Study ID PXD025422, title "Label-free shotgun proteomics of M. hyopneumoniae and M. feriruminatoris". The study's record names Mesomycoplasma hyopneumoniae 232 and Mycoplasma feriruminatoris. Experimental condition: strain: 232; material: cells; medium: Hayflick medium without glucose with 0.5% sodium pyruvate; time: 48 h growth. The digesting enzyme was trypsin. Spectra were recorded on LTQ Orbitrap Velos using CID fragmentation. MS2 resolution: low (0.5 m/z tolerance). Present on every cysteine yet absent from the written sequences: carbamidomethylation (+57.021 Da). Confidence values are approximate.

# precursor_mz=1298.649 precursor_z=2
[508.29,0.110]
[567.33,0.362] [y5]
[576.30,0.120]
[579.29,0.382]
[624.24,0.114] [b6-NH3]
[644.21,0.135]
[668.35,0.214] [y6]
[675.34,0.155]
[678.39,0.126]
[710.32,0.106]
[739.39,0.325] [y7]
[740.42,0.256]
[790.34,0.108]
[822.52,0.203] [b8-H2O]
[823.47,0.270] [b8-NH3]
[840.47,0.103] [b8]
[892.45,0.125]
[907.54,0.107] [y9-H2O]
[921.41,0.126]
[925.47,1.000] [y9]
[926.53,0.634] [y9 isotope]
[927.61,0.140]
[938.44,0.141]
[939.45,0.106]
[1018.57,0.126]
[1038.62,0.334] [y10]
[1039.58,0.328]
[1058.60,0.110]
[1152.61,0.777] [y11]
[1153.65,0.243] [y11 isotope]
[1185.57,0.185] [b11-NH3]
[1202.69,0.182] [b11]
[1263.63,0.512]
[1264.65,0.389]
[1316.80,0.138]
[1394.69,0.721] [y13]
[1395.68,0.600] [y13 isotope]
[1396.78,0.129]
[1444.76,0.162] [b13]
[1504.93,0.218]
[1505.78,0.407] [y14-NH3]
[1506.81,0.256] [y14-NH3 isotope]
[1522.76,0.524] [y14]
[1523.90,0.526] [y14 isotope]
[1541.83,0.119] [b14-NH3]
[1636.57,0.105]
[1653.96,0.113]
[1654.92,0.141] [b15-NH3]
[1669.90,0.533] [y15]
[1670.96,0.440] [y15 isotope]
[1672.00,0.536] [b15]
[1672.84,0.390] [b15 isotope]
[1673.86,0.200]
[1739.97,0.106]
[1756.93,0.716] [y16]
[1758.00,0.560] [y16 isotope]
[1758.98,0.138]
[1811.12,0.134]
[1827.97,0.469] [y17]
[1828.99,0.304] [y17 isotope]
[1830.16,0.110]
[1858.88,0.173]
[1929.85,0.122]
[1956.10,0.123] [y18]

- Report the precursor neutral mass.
  From (m/z − 1.00728) × 2 we get 2595.283 Da.

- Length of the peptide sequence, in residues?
  Residue count: 24.

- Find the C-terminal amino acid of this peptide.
  That is lysine (K).

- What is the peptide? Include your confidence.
  1. VAIENNQASFQIENLGEATGYTVK [confident, 99%]

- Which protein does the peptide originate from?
  DUF1410 domain-containing protein (mhp447, Q600K8, Mesomycoplasma hyopneumoniae), residues 1614 to 1637.

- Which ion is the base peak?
  The ion at m/z 925.47 is y9, corresponding to the last 9 residues (GEATGYTVK), charge 1+.

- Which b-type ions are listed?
  b8, b11, b13 and b15.